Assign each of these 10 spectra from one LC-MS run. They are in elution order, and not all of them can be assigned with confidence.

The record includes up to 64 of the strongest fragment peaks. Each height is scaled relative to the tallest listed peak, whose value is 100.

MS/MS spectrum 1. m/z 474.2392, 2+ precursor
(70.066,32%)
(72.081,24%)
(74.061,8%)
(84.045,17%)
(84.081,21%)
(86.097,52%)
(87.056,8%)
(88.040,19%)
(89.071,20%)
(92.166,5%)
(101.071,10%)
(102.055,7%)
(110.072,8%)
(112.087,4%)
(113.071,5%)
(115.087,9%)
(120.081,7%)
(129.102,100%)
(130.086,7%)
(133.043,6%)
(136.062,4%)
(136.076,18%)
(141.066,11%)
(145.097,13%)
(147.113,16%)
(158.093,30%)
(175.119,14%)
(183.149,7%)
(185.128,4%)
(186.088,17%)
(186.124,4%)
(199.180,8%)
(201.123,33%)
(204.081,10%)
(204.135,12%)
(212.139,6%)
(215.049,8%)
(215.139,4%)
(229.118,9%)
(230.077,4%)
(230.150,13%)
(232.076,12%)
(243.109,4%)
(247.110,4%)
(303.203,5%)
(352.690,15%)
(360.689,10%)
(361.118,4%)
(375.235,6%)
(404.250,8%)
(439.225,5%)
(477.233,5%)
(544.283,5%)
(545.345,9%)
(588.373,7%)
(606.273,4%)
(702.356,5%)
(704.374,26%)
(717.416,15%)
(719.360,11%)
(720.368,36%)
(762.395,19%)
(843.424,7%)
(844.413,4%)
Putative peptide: NAGC[+57.0215]AVSLR (0.98)
Elemental formula: C37H66N14O13S | Matched intensity: 23% | Bonds covered: 5 of 8 | Neutral mass: 946.464 Da
Peaks accounted for: {"imm(V)": 72.081, "imm(L/I)": 86.097, "a1": 87.056, "imm(R-17)": 112.087, "imm(C(cam))": 133.043, "a2": 158.093, "y1": 175.119, "b2": 186.088, "b3": 243.109, "y3": 375.235, "y5": 545.345, "y7": 762.395}

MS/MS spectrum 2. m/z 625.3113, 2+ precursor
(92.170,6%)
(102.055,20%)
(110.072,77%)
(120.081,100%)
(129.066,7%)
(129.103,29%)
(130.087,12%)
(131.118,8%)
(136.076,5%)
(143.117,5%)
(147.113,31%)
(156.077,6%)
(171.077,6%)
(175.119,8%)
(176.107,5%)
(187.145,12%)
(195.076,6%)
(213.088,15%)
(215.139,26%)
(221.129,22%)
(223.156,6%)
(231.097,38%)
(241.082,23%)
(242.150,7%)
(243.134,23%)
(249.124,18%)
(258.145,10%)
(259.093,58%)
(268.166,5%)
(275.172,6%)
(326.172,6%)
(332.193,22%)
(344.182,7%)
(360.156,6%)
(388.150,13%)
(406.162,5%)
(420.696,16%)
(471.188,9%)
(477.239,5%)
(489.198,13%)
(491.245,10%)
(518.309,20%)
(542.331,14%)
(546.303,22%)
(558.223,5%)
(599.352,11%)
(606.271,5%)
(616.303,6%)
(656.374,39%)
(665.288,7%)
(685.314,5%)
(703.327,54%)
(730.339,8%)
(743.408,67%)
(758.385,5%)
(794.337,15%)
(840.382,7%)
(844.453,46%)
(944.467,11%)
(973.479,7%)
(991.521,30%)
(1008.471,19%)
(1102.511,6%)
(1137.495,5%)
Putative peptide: EEFTSGGPLGQK (0.99)
Elemental formula: C54H84N14O20 | Matched intensity: 57% | Bonds covered: 9 of 11 | Neutral mass: 1248.608 Da
Peaks accounted for: {"a1": 102.055, "imm(F)": 120.081, "y1-18": 129.103, "y1-17": 130.087, "y1": 147.113, "int. FT-28": 221.129, "a2": 231.097, "b2-18": 241.082, "int. FT": 249.124, "y2-17": 258.145, "b2": 259.093, "int. GPL": 268.166, "y2": 275.172, "y3": 332.193, "b3-18": 388.150, "b3": 406.162, "b4-18": 489.198, "y5": 542.331, "y6": 599.352, "precursor-18^2+": 616.303, "y7": 656.374, "y8": 743.408, "y9": 844.453, "y10": 991.521}

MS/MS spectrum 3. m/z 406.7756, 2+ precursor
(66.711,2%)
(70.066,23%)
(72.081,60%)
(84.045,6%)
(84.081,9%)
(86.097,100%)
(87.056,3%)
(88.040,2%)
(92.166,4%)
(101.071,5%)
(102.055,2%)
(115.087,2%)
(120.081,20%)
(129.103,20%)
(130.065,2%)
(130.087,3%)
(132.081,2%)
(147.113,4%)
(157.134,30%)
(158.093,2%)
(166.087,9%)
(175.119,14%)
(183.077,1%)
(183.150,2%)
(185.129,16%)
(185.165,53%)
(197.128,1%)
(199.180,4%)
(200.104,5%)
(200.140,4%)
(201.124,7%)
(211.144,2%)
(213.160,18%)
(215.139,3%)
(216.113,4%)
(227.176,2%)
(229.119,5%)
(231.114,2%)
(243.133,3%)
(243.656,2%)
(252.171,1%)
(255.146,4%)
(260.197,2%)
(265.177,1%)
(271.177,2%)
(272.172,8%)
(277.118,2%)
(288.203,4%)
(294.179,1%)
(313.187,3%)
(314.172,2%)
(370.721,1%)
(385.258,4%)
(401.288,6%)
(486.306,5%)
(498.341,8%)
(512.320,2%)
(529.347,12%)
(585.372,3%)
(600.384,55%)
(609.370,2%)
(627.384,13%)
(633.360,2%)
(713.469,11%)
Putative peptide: VLAQLLR (0.95)
Elemental formula: C37H69N11O9 | Matched intensity: 67% | Bonds covered: 6 of 6 | Neutral mass: 811.537 Da
Peaks accounted for: {"imm(V)": 72.081, "imm(Q-17)": 84.045, "imm(L/I)": 86.097, "imm(Q)": 101.071, "int. LA-28": 157.134, "y1-17": 158.093, "y1": 175.119, "int. LA": 185.129, "a2": 185.165, "int. LL-28": 199.180, "int. AQ": 200.104, "b2": 213.160, "int. LL": 227.176, "y4^2+": 265.177, "y2-17": 271.177, "y2": 288.203, "int. LAQ": 313.187, "y3": 401.288, "y4-17": 512.320, "y4": 529.347, "y5": 600.384, "y6": 713.469}

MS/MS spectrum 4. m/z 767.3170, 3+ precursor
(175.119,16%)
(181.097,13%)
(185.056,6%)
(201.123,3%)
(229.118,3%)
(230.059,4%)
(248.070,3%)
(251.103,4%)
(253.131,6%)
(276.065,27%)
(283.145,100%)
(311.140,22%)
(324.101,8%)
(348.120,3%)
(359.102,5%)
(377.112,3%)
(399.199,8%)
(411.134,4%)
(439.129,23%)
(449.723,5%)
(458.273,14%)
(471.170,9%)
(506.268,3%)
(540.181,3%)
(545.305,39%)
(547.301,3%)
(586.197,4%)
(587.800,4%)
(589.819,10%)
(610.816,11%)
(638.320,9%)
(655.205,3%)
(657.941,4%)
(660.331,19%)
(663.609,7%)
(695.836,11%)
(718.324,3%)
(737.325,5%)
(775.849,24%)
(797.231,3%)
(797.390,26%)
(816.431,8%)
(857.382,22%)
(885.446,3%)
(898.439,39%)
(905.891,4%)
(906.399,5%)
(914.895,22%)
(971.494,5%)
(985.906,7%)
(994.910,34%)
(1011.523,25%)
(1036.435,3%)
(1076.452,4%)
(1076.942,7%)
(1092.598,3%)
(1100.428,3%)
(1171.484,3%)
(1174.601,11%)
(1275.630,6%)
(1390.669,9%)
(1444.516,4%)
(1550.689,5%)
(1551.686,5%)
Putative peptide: unidentified
Neutral mass: 2298.929 Da

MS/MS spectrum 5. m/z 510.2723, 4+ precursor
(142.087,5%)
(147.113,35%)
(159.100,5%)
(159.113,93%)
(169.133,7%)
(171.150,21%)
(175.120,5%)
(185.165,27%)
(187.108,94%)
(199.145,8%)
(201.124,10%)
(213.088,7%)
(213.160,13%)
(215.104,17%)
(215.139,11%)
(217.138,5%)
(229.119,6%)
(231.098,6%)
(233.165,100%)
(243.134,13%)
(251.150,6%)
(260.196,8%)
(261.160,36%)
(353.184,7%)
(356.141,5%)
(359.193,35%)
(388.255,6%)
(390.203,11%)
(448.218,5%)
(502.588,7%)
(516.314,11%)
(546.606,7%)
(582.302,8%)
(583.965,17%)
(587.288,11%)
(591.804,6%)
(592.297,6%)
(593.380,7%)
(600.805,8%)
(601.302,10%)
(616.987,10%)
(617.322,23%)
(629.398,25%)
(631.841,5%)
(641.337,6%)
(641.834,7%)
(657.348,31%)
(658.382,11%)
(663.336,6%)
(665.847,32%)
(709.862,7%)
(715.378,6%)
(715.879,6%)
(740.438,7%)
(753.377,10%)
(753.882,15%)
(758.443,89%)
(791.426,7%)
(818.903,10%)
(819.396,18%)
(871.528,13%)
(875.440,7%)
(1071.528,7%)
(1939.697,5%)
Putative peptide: unknown
Neutral mass: 2037.060 Da

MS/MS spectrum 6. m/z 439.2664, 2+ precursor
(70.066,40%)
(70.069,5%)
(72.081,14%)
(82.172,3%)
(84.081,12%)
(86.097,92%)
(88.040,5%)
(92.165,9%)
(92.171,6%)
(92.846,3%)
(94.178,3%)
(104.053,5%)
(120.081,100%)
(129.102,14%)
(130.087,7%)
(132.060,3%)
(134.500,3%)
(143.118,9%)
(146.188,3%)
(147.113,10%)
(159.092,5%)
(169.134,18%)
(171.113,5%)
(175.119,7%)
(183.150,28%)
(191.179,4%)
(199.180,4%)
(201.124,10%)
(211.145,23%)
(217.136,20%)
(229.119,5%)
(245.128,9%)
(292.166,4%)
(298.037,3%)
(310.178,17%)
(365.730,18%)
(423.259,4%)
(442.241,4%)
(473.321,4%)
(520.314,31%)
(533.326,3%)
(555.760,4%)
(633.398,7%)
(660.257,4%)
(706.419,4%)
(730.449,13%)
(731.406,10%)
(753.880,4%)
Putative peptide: FPLPIYK (0.99)
Elemental formula: C46H68N8O9 | Matched intensity: 74% | Bonds covered: 6 of 6 | Neutral mass: 876.518 Da
Peaks accounted for: {"imm(P)": 70.066, "imm(K-17)": 84.081, "imm(L/I)": 86.097, "imm(F)": 120.081, "y1-18": 129.102, "y1-17": 130.087, "y1": 147.113, "int. PL-28": 183.150, "int. PL": 211.145, "a2": 217.136, "b2": 245.128, "y2-18": 292.166, "y2": 310.178, "y6^2+": 365.730, "y3": 423.259, "y4": 520.314, "y5": 633.398, "y6": 730.449, "b6": 731.406}

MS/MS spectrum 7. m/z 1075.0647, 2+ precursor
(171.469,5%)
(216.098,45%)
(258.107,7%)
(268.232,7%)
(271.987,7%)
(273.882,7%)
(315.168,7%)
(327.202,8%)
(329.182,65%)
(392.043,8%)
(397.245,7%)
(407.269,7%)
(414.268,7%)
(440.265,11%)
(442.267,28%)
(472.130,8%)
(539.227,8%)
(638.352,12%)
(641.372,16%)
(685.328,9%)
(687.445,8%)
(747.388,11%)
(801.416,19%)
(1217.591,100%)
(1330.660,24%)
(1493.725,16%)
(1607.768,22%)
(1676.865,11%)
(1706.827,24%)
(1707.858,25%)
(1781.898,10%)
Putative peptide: none found
Neutral mass: 2148.115 Da

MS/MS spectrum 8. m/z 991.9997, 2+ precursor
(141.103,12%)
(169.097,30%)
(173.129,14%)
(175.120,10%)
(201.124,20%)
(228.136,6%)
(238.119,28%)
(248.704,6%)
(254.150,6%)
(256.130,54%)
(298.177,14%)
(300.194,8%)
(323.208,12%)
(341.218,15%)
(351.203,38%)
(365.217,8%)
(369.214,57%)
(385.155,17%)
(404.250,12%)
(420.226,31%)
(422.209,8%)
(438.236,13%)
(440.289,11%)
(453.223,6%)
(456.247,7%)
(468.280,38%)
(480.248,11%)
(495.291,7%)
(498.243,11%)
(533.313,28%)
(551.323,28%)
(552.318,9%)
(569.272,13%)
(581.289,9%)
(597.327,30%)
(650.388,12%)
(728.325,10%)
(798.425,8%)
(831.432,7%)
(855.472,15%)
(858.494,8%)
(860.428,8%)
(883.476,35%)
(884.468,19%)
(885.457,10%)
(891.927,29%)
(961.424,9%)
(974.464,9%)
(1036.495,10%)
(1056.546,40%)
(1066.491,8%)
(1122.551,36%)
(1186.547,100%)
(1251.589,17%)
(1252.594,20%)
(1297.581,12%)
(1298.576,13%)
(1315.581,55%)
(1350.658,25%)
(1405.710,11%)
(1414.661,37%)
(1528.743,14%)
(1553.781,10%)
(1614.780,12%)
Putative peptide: SLPASLVEPDFVM[+15.9949]TDFAK (0.99)
Elemental formula: C90H139N19O29S | Matched intensity: 67% | Bonds covered: 12 of 17 | Neutral mass: 1981.985 Da
Peaks accounted for: {"int. PA-28": 141.103, "int. PA": 169.097, "a2": 173.129, "b2": 201.124, "int. PAS-18": 238.119, "int. PAS": 256.130, "b3": 298.177, "int. SLV": 300.194, "a4": 341.218, "b4-18": 351.203, "y3": 365.217, "b4": 369.214, "b5-18": 438.236, "b5": 456.247, "int. PASLV": 468.280, "y4": 480.248, "b6-18": 551.323, "y5": 581.289, "int. PASLVE": 597.327, "b7-18": 650.388, "y6": 728.325, "y16^2+": 891.927, "y8": 974.464, "y10-64": 1122.551, "y10": 1186.547, "y11-64": 1251.589, "y11-64 M+1": 1252.594, "y11-18": 1297.581, "y11-17": 1298.576, "y11": 1315.581, "y12-64": 1350.658, "y12": 1414.661, "y14": 1614.780}

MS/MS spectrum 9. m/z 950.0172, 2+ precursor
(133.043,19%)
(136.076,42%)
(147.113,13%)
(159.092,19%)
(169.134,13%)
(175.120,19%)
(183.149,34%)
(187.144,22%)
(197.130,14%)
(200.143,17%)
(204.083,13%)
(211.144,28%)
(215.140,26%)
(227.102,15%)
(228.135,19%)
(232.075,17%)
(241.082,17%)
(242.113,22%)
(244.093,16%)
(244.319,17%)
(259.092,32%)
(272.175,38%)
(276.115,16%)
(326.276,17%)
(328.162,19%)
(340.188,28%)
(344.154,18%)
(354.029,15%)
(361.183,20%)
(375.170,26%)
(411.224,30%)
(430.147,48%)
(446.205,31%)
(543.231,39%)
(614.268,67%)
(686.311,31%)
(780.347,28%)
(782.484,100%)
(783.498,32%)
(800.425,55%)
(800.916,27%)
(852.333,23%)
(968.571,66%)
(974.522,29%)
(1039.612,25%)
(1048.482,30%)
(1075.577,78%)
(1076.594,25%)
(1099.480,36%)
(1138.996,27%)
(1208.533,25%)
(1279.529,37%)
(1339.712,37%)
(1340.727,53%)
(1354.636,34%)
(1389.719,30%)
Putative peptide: not identified
Neutral mass: 1898.020 Da

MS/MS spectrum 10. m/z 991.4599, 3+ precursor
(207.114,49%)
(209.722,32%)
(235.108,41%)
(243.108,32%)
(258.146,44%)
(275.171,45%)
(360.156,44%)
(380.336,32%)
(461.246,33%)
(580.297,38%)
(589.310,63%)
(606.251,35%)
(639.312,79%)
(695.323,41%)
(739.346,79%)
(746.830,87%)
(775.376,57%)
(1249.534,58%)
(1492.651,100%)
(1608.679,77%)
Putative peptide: none found
Neutral mass: 2971.358 Da

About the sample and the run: Species of origin: Mus musculus. Recorded for this sample: material: brain tryptic digest; dose: 100 ng peptide injected. Proteins were proteolysed with trypsin. The fragmentation method was HCD, and the measurements were made on Q Exactive.